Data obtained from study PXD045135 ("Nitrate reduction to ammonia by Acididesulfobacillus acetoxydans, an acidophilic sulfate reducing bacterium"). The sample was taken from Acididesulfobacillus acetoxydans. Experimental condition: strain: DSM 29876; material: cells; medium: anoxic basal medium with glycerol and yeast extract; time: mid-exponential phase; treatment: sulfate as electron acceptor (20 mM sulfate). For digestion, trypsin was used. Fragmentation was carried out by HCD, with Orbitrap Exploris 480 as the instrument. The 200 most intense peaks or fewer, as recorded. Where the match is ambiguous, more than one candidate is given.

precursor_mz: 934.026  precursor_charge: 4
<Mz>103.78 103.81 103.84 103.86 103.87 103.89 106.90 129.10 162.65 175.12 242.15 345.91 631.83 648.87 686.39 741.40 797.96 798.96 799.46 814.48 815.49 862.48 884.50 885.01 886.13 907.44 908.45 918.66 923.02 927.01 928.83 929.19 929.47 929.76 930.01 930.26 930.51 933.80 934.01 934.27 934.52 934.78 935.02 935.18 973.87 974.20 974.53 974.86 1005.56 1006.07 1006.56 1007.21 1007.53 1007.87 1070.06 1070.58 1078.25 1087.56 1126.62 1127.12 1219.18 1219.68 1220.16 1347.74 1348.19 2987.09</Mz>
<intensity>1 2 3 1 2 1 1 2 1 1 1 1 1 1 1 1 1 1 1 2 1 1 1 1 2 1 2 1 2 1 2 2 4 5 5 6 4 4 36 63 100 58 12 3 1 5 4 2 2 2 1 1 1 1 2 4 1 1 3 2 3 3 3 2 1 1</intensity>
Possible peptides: {"RLDSLTKPQGSLGQLEEIATRLGGIQGTAQPQITR": 0.90}
PTMs: none
Bond coverage: 11 of 34
Order not fixed by the main ion series: R1-T6, P8-Q9, G10-L12, G13-Q14, A19-T28, A29-T34
Marked peaks:
y1+: 175.12
b12++: 648.87
b6+: 686.39
b14++: 741.40
b15++: 797.96
b7+: 814.48
b16++: 862.48
y17++: 884.50
b17++: 927.01
parent-NH3++++: 929.76
parent-NH3++++ isotope: 930.01
parent-NH3++++ 2nd isotope: 930.26
parent-NH3++++ 3rd isotope: 930.51
parent++++: 934.01
parent++++ isotope: 934.27
parent++++ 2nd isotope: 934.52
y28+++: 973.87
b28+++: 974.20
b28+++ isotope: 974.53
b28+++ 2nd isotope: 974.86
y19++: 1005.56
y19++ isotope: 1006.07
y20++: 1070.06
y21++: 1126.62
y21++ isotope: 1127.12
y23++: 1219.18
y23++ isotope: 1219.68
y26++: 1347.74